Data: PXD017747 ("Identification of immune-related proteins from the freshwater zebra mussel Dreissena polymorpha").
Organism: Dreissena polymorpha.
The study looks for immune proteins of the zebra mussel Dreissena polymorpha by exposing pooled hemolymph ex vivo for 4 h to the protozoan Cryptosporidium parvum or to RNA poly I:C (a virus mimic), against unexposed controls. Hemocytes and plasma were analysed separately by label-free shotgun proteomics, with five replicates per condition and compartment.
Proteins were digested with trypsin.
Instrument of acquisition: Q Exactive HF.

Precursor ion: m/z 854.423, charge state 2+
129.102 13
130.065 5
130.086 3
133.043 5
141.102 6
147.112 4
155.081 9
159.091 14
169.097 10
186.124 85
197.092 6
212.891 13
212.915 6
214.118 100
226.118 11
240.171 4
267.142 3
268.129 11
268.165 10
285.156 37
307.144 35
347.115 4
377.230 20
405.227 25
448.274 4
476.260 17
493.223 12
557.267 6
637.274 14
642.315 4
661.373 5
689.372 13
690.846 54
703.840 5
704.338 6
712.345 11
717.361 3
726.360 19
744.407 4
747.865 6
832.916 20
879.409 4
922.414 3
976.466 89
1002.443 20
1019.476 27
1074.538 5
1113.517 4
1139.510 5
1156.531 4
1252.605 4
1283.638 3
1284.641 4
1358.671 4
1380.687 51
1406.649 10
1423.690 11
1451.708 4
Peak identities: no assignments
Top hit: no peptide assigned
Precursor neutral mass: 1706.831 Da